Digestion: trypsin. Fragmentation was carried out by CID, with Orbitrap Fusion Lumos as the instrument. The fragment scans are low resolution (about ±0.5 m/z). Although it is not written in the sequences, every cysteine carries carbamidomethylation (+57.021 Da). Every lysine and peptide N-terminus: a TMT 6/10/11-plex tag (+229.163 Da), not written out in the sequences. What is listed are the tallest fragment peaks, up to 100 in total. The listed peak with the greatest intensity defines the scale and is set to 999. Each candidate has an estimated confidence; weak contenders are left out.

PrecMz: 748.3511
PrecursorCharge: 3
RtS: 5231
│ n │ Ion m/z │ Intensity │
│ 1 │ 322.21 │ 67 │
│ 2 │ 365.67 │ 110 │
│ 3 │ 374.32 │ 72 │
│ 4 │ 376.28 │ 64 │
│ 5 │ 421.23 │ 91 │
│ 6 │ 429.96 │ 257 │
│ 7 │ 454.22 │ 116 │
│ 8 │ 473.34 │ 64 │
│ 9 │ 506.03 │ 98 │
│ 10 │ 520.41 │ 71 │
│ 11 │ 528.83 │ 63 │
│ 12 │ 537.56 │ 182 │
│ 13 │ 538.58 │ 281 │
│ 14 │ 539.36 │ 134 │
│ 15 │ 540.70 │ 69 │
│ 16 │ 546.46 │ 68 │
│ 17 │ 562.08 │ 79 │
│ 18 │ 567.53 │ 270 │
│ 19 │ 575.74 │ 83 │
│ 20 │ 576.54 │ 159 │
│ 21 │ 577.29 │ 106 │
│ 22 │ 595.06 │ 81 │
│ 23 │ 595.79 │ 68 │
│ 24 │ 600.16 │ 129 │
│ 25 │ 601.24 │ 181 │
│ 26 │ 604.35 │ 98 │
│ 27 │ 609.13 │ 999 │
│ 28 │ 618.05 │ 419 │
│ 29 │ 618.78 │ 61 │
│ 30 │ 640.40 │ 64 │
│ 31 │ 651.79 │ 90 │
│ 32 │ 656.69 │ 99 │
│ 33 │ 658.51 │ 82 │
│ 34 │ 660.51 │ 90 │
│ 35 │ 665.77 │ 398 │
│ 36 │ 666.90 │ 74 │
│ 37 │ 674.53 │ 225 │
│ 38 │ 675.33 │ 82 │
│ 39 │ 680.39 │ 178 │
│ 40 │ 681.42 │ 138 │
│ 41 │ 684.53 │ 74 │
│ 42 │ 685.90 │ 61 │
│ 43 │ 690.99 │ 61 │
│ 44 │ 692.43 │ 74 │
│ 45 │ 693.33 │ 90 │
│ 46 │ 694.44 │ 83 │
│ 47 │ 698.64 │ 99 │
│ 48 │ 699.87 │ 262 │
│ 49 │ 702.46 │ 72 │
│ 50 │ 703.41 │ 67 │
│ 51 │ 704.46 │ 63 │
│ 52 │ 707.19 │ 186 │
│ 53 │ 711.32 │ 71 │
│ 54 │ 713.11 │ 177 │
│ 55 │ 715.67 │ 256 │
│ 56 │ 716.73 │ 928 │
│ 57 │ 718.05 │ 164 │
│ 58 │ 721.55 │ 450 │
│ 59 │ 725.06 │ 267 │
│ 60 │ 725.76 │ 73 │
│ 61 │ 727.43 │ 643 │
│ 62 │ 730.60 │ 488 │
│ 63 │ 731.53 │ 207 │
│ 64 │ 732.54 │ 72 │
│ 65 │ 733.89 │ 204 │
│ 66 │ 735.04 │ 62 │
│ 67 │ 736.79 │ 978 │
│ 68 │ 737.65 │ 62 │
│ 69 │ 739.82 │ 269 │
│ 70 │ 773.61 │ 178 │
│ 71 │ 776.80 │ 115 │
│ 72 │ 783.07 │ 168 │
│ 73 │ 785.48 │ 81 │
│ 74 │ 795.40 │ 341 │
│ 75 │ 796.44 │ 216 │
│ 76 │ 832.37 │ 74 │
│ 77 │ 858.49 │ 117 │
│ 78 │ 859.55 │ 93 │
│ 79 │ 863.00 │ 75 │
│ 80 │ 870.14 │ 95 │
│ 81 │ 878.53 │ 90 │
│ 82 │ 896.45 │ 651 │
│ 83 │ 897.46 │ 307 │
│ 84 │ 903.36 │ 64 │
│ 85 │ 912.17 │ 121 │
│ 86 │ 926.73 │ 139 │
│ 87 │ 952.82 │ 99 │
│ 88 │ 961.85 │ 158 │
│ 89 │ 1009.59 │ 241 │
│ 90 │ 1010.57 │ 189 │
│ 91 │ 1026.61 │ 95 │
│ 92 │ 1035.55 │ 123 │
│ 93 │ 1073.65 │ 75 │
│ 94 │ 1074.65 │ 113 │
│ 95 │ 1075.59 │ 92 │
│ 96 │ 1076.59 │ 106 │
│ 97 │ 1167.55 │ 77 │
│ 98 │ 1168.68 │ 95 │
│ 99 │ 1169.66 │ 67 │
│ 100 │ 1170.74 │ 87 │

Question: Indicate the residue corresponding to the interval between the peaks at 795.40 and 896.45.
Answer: Observed 101.05, residue mass 101.05, matched to threonine (T).

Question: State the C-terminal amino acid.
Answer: The residue is arginine (R).

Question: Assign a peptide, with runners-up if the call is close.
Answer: {"SHFEQW(diox)GTLTDCVVM(ox)R": "90%"}

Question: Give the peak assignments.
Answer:
609.13: b(8)-H2O^2
896.45: y(7)
730.60: b(4)
618.05: b(8)^2
795.40: y(6)
897.46: y(7)+i
567.53: b(7)^2
725.06: b(10)^2
429.96: b(5)^2
1009.59: y(8)
674.53: b(9)^2
796.44: y(6)+i
731.53: b(4)+i
1010.57: y(8)+i
680.39: y(5)
961.85: b(14)^2
912.17: b(13)^2
858.49: b(5)
454.22: b(2)
1076.59: b(6)
421.23: y(3)
693.33: y(11)^2
1167.55: y(10)
702.46: a(4)
520.41: y(4)
322.21: y(2)